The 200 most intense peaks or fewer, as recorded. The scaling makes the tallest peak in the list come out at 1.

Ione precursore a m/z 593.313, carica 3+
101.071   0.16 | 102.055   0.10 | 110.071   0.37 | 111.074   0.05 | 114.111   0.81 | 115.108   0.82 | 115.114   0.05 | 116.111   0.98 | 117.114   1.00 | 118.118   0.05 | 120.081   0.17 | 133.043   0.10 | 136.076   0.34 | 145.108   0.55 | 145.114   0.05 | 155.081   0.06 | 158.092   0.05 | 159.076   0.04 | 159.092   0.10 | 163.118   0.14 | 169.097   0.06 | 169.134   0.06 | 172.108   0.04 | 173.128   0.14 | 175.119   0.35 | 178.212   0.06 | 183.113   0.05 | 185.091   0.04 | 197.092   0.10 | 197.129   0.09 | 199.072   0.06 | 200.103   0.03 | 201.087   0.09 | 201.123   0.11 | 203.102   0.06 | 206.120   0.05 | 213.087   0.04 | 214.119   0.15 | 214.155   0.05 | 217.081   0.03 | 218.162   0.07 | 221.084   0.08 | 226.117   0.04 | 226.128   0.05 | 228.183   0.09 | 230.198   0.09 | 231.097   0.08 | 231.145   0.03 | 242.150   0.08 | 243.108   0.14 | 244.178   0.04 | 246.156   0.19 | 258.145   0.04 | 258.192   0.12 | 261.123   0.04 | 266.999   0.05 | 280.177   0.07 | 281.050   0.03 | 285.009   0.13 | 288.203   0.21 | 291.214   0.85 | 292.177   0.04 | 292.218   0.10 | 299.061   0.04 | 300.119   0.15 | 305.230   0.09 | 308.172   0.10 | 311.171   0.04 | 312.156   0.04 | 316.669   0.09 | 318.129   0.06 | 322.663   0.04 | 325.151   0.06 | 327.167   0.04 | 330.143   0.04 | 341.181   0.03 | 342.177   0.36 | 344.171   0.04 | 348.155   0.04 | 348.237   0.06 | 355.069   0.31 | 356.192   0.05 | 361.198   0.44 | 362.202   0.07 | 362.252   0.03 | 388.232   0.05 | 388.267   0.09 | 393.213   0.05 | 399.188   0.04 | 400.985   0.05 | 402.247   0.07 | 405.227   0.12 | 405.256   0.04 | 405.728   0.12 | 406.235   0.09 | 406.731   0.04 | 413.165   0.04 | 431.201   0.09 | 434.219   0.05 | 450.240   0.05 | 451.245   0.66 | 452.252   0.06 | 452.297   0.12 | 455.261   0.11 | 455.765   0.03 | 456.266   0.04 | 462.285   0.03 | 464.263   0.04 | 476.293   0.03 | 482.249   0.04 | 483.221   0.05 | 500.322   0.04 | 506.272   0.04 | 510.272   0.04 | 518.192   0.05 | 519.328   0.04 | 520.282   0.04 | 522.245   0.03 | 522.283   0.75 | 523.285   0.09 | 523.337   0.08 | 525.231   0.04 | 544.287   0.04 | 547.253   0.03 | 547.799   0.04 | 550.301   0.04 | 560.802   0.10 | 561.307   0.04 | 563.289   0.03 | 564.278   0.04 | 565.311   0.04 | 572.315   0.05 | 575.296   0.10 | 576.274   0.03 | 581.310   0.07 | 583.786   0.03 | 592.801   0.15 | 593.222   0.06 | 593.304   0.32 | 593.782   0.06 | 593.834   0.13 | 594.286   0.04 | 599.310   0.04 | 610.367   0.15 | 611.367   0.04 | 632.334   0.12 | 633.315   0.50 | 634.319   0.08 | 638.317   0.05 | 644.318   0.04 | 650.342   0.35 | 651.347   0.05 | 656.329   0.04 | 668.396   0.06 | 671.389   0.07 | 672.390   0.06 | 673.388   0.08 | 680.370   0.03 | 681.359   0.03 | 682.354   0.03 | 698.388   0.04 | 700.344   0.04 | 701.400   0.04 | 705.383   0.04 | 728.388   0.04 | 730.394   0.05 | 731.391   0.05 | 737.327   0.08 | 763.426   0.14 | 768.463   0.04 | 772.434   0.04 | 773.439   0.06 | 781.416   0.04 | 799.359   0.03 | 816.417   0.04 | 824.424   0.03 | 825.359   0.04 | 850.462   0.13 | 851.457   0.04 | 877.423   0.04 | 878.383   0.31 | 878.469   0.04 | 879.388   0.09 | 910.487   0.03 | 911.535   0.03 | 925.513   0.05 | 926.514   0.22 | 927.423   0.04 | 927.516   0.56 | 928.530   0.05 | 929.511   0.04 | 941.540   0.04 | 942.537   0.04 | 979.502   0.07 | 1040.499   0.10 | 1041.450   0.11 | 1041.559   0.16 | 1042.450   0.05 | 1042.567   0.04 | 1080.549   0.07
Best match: VNQIGSVTESLQAC(cam)K(itraq4)
Estimated confidence: low, 50%
Other contenders: VNQIGSVTESIQAC(cam)K(itraq4) (low, 50%)
I/L variants: identical fragment masses.
Neutral mass: 1776.917 Da
Interpreted peaks for the first candidate:
y1+: 291.214
y2+: 451.245
y2++: 226.128
y3+: 522.283
y4+: 650.342
y5+: 763.426
y6+: 850.462
y7+: 979.502
y8+: 1080.549
b2+: 214.119
b3+: 342.177
b4+: 455.261
b6+: 599.310
b7+: 698.388
y2-NH3+: 434.219
y4-H2O+: 632.334
y4-NH3+: 633.315
b2-NH3+: 197.092
b3-NH3+: 325.151
b6-H2O+: 581.310
b7-H2O+: 680.370
b7-NH3+: 681.359
b8-H2O+: 781.416
int(IGS): 258.145
int(TES-H2O): 300.119
int(TES): 318.129
int(NQI): 356.192
Q immonium: 101.071
E immonium: 102.055
C(cam) immonium: 133.043
cleaved tag: 145.108
reporter: 114.111
reporter: 115.108
reporter: 115.114
reporter: 116.111
reporter: 117.114
reporter isotope: 118.118
y1+ isotope: 292.218
y2+ isotope: 452.252
b4+ isotope: 456.266
y3+ isotope: 523.285
y4-NH3+ isotope: 634.319
y4+ isotope: 651.347

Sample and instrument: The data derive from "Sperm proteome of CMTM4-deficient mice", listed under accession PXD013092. The sample is from Mus musculus. Recorded for this sample: material: sperm; itraq mix: Cmtm4 knockout and wild type. Digest: trypsin. Which instrument? Q Exactive.